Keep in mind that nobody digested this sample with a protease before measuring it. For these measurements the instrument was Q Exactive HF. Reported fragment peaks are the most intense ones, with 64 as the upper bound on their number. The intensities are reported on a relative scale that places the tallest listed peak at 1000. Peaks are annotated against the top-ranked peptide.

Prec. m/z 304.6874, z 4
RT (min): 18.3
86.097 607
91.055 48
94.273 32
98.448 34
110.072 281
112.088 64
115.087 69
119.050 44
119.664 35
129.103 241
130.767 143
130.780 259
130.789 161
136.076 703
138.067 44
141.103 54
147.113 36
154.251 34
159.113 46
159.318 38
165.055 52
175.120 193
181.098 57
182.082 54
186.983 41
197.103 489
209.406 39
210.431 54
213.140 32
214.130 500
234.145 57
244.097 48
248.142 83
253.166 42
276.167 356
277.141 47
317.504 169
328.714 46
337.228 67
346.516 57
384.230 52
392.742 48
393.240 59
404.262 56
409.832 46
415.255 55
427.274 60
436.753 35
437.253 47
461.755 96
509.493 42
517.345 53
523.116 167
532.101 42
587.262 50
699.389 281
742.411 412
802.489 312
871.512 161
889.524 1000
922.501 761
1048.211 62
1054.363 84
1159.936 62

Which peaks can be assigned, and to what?
y1 = 175.120, y2 = 276.167, y3 = 404.262, y4 = 517.345, y5++ = 337.228, y6 = 802.489, y7 = 889.524, b2 = 214.130, b6 = 699.389, y5-NH3++ = 328.714, y6-H2O++ = 392.742, y6-NH3++ = 393.240, y7-H2O = 871.512, y7-NH3++ = 436.753, b2-NH3 = 197.103, imm L/I = 86.097, imm R-NH3 = 112.088

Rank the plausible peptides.
GRISERLKTR [secure, 99%]

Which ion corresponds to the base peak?
That peak, m/z 889.524, is y7: the last 7 residues (SERLKTR), charge 1+.

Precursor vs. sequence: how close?
Theoretical m/z = 304.6875, thus error = -0.2 ppm.

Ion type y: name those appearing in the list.
y1, y2, y3, y4, y5, y6 and y7.